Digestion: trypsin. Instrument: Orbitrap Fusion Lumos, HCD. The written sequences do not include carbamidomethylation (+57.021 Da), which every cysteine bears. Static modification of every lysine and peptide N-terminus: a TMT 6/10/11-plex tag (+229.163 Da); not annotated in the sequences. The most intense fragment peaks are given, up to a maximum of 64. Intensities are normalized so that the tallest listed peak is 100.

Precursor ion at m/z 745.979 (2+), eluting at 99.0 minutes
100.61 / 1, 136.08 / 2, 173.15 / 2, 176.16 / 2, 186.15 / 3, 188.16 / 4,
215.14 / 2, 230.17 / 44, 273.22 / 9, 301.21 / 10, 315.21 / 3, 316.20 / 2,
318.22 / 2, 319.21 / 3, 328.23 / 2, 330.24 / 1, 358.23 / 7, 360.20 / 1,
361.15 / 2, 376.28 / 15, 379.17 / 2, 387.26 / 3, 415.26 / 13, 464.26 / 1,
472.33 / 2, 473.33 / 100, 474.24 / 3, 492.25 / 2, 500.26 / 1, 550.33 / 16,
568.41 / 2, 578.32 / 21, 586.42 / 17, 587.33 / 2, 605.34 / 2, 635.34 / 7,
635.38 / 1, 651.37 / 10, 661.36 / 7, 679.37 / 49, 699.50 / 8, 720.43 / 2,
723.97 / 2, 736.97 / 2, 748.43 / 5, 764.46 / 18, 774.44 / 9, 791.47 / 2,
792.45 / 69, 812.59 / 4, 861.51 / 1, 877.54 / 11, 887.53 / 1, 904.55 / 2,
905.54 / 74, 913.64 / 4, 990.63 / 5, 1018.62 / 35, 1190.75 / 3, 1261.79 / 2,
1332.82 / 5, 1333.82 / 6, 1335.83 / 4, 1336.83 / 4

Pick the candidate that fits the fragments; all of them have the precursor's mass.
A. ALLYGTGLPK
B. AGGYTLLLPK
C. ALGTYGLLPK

AGGYTLLLPK, candidate B.

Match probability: 0.99
Annotated peaks: 473.33 = y2; 905.54 = b7; 792.45 = b6; 679.37 = b5; 230.17 = tag ion; 1018.62 = b8; 578.32 = b4; 764.46 = a6; 586.42 = y3; 550.33 = a4; 376.28 = y1; 415.26 = b3; 877.54 = a7; 301.21 = b1; 651.37 = a5; 774.44 = b6-H2O; 273.22 = a1; 699.50 = y4; 661.36 = b5-H2O; 358.23 = b2; 990.63 = a8; 913.64 = y6; 812.59 = y5; 387.26 = a3; 1190.75 = y9; 736.97 = parent-H2O++; 215.14 = TL internal; 379.17 = GGYT internal; 136.08 = immonium Y; 568.41 = y3-H2O; 328.23 = TLL internal; 887.53 = b7-H2O; 330.24 = a2